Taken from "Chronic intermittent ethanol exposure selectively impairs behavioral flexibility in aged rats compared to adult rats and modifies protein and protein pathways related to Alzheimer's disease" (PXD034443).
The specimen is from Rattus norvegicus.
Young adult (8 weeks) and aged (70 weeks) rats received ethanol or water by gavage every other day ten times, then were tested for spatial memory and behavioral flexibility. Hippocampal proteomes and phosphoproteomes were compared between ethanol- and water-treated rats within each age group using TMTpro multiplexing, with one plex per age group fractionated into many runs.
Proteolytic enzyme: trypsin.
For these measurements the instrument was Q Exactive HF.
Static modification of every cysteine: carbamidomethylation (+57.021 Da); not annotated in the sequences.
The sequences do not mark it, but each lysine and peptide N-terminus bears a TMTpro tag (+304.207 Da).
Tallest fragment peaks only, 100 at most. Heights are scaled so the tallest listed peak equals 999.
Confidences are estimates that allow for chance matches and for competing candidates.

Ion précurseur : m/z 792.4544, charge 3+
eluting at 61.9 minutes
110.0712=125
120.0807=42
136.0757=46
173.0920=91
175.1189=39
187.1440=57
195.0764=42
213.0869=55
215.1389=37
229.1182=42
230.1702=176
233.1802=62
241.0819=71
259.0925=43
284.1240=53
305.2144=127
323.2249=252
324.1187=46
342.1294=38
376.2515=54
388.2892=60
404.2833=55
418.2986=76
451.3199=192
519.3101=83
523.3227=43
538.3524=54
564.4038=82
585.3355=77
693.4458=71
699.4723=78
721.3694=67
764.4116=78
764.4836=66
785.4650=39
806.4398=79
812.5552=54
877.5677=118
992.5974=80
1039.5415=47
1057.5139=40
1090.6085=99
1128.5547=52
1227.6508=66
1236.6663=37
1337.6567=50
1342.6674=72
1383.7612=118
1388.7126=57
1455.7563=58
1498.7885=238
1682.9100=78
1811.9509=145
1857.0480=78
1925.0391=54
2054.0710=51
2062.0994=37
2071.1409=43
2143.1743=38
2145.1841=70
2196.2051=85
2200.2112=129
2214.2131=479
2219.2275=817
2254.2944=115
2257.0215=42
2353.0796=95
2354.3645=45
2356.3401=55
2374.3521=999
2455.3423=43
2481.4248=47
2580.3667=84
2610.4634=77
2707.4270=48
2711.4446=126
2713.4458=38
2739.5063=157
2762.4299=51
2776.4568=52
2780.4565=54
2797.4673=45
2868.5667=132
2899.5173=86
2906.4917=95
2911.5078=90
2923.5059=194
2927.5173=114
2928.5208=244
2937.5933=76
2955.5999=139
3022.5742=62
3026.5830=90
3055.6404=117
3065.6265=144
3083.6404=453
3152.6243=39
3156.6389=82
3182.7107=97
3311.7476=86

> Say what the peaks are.
451.3199  y1 +K
564.4038  y2 +L
693.4458  y3 +E
764.4836  y4 +A
877.5677  y5 +L
992.5974  y6 +D
1236.6663  y8 +ED
1857.0480  y11 +STK
404.2833  b1 +V
519.3101  b2 +D
1383.7612  b7
1498.7885  b8 +D
806.4398  b9++ +L
1682.9100  b10 +A
1811.9509  b11 +E
1925.0391  b12 +L
305.2144  whole tag

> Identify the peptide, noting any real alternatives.
VDSTKEDDLAELK (firm, 99%)

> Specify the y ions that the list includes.
y1, y2, y3, y4, y5, y6, y8 and y11.